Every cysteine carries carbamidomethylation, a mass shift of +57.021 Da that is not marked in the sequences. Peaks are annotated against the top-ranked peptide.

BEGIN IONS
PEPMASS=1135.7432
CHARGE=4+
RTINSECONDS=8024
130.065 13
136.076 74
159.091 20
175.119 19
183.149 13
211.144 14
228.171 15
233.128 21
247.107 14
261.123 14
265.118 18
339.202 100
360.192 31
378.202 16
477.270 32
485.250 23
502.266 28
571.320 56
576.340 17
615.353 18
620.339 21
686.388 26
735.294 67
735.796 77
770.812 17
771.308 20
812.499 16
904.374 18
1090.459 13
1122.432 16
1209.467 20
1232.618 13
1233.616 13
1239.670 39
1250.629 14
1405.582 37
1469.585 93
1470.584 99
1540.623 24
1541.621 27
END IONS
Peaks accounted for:
  175.119 y1
  571.320 y5
  812.499 y7
  1239.670 y11
  620.339 y11^2
  904.374 b7
  1090.459 b8
  1469.585 b11
  735.294 b11^2
  136.076 Imm-Y
  159.091 Imm-W
  735.796 b11^2+i
  1470.584 b11+i
Sequence: TMGHQWYWSYEYTDYEDLCFDSYM[Oxidation]IPTNDLKPGELR, probability 0.60 or anything else, probability 0.40
Precursor neutral mass: 4538.944 Da
Likely also present: YTIVVSATASDAAPLQYLAPYSGCSM[Oxidation]GEYFR (3+, m/z 1135.53): b2 265.118, b3 378.202, b4 477.270, y3 485.250, b5 576.340, y9 1122.432, y10 1209.467, b13 1250.629, y13 1540.623

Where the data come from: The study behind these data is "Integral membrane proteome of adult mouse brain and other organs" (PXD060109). The sample was obtained from Mus musculus. Sample conditions: genotype: wild type; material: heart; extract: integral membrane fraction (carbonate-extracted); time: adult. Digestion was done with trypsin.